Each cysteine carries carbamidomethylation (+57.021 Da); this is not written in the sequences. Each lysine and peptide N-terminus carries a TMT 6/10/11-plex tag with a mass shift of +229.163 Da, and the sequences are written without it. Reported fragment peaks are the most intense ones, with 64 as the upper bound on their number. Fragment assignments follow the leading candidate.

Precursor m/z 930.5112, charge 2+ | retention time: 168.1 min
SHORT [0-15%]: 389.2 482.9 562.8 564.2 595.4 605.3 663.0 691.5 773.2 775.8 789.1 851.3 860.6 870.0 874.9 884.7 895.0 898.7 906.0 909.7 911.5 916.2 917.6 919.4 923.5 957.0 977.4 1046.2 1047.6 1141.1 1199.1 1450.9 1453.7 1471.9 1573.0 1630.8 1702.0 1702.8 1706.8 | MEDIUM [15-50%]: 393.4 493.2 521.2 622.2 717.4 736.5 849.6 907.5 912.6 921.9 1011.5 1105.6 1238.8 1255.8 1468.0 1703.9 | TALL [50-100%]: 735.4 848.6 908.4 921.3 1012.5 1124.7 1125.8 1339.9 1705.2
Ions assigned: 389.2 is y3 +TLR, 849.6 is y7, 1012.5 is y8 +Y, 1125.8 is y9 +L, 1238.8 is y10 +I, 1339.9 is y11 +T, 1468.0 is y12 +Q, 393.4 is b1 +Y, 521.2 is b2 +Q, 622.2 is b3 +T, 735.4 is b4 +I, 848.6 is b5 +L, 1011.5 is b6 +Y, 1124.7 is b7 +L, 1255.8 is b8 +M, 1471.9 is b10 +SE, 1573.0 is b11 +T, 1450.9 is y12-NH3, 717.4 is b4-H2O, 605.3 is y5 or b3-NH3, 921.3 is prec-H2O^2
Top hit: YQTILYLMSETLR (confident)
Modifications: only the fixed ones; Calculated monoisotopic mass: 1859.0066 Da; Cleavages seen: 10 of 12; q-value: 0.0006; Source protein: methionine--tRNA ligase (PAPYR_783, A0ABQ8UUG6); Position in protein: 1515-1527; Protein's organism: Paratrimastix pyriformis; Observed mass: 1859.008 Da

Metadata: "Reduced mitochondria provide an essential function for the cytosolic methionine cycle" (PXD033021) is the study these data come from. Sample organism: Paratrimastix pyriformis. Cleavage enzyme: trypsin. Which instrument and fragmentation? Orbitrap Fusion and CID. Low-resolution MS/MS; allow 0.5 m/z on fragment masses.